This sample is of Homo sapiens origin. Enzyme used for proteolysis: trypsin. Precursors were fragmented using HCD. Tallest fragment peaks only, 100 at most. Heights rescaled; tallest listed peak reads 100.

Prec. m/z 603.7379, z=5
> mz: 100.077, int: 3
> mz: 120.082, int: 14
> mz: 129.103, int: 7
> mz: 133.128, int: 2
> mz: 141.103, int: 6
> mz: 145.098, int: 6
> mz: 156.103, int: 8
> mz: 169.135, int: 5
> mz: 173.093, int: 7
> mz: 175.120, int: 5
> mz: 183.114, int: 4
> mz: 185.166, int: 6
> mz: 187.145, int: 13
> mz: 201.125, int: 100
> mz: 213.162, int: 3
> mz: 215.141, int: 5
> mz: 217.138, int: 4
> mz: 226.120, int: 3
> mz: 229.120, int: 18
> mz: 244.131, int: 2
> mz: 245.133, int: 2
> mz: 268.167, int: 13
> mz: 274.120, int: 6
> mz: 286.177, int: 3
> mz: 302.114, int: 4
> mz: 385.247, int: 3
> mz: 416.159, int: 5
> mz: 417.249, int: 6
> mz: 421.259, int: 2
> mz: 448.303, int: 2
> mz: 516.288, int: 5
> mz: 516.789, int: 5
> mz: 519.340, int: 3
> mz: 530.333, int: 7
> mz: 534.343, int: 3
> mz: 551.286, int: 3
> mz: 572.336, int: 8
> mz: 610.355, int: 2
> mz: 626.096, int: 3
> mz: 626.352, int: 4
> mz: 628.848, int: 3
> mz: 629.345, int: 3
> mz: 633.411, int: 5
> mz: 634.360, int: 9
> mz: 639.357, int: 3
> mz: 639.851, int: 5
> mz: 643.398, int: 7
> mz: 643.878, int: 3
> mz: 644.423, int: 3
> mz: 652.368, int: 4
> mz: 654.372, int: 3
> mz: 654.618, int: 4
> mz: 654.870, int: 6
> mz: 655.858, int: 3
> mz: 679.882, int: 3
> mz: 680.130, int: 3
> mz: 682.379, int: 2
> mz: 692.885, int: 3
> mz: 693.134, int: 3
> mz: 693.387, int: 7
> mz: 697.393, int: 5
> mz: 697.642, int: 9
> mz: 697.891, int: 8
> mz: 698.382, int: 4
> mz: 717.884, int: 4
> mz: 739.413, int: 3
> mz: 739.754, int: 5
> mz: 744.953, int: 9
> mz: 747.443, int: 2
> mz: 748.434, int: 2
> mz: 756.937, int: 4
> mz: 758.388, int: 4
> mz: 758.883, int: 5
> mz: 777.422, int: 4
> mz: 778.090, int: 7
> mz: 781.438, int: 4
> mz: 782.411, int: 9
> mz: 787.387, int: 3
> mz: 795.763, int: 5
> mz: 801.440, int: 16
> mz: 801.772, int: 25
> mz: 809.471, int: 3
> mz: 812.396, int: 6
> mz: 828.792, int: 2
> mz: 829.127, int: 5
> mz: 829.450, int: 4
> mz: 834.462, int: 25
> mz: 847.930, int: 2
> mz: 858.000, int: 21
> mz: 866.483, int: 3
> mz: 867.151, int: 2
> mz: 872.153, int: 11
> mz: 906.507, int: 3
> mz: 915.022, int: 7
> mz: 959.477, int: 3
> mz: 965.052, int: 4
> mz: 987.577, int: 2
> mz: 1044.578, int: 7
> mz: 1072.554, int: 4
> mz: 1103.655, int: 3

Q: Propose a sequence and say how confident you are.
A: {"DIATIVADKC(cam)VNPETKRPYTVILIER": "99%"}

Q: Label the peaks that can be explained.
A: 175.120: y1+; 201.125: a2+; 229.120: b2+; 268.167: internal IAT-H2O; 286.177: internal IAT; 385.247: internal ATIV; 417.249: y3+; 530.333: y4+; 572.336: y14+++; 610.355: y15+++; 739.413: y18+++; 739.754: y18+++ M+1; 744.953: y12++; 758.388: b20+++; 801.440: y20+++; 801.772: y20+++ M+1; 809.471: y13++; 834.462: y21+++; 858.000: y14++; 872.153: y22+++; 906.507: y15-NH3++; 915.022: y15++; 1044.578: y17++; 1103.655: y9+
Probably mixed in: LGHILVVDEADKAPTNVTC(cam)ILK [z=4] - 421.259: b4+; 534.343: b5+; 633.411: b6+; 634.360: y5+